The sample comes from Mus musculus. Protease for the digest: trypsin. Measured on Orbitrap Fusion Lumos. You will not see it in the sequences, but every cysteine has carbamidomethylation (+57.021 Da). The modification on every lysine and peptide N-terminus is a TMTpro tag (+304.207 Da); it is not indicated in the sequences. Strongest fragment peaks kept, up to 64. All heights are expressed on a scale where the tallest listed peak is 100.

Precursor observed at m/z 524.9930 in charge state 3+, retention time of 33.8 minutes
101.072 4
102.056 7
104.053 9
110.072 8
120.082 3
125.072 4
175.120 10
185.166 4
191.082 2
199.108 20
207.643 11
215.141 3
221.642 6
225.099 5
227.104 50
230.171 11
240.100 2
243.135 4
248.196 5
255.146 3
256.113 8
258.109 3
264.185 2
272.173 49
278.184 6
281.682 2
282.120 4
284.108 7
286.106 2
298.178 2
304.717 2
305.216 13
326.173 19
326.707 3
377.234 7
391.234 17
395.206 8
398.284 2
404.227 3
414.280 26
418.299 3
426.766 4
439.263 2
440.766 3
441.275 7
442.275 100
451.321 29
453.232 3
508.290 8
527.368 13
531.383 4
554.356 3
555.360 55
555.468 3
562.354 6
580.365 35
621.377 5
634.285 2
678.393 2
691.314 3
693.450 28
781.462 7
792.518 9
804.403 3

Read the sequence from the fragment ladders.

Converting the precursor at m/z 524.9930 (3+) to neutral mass gives 1571.957 Da.

The y series is read from the C-terminus and starts from water plus a proton (19.018):
y1 451.321: +432.303 = K(+304.21)
y2 580.365: +129.044 = E
y3 693.450: +113.085 = L/I
y4 792.518: +99.068 = V
MH+ exceeds the last y ion by 780.45, corresponding to unidentified residues

b series, N-terminal end first, starting from the mass of a proton (1.007):
b1 442.275: +441.268 = H with the terminal +304.21
b2 555.360: +113.085 = L/I
b4 781.462: +226.102 = a gap that fits E + P (order open)

These steps get as far as HL<226.102>VLEK, leaving the gaps open. I and L are not distinguished.

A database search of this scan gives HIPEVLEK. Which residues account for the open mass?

The gap of 226.102 is PE, calculated 226.095.
The whole peptide comes to 1571.953 Da, against 1571.957 measured.

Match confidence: 0.99
Identified fragments:
102.056,E immonium
110.072,H immonium
199.108,int PE-CO
215.141,int LE-CO
221.642,b1(2+)
227.104,int PE
243.135,int LE
278.184,b2(2+)
281.682,y2-H2O(2+)
305.216,tag ion
326.173,int PEV
326.707,b3(2+)
391.234,b4(2+)
414.280,a1
440.766,b5(2+)
442.275,b1
451.321,y1
527.368,a2
555.360,b2
562.354,y2-H2O
580.365,y2
693.450,y3
781.462,b4
792.518,y4